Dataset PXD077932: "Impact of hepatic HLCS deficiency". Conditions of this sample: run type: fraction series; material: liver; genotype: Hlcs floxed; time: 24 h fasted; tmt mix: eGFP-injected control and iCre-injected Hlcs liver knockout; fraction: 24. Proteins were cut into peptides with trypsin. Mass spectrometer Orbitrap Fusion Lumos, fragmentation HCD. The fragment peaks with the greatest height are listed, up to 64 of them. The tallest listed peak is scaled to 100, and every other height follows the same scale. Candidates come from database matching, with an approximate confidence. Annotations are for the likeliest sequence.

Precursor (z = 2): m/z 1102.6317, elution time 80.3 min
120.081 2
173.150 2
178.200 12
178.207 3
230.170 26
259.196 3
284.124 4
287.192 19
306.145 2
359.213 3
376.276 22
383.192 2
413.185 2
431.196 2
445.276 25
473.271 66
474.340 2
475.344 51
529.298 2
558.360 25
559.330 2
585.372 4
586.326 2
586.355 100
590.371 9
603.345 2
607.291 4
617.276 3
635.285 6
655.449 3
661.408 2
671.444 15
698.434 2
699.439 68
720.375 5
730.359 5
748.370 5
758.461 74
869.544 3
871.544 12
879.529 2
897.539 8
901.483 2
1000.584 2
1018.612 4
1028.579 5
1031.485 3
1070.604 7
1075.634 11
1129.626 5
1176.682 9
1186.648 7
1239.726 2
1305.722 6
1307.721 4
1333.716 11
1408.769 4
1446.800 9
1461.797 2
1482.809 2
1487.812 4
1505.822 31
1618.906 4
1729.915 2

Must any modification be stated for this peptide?
Yes, it has a TMT 6/10/11-plex tag on the N-terminus and a TMT 6/10/11-plex tag on K16.

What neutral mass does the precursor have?
Subtract 1.00728 from the m/z and multiply the result by 2: 2203.249 Da.

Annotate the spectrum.
376.28 y1, 475.34 y2, 590.37 y3, 661.41 y4, 758.46 y5, 871.54 y6, 1018.61 y7, 1075.63 y8, 1176.68 y9, 1307.72 y10, 1408.77 y11, 1505.82 y12, 1618.91 y13, 287.19 b1, 473.27 b2, 586.36 b3, 699.44 b4, 897.54 b6, 1028.58 b7, 1129.63 b8, 1186.65 b9, 1333.72 b10, 1446.80 b11, 1729.92 b14, 1487.81 y12-18, 879.53 b6-18, 259.20 a1, 445.28 a2, 558.36 a3, 671.44 a4, 869.54 a6, 1000.58 a7, 1305.72 a10, 284.12 internal-PAD, 306.15 internal-TGF, 383.19 internal-PADV, 431.20 internal-PTMT, 635.29 internal-PTMTGF, 120.08 immonium F, 230.17 cleaved tag

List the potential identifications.
(tmt)-GWLLPTMTGFLPADVK(tmt) - very strong

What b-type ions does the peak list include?
b1, b2, b3, b4, b6, b7, b8, b9, b10, b11 and b14.

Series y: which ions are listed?
y1, y2, y3, y4, y5, y6, y7, y8, y9, y10, y11, y12 and y13.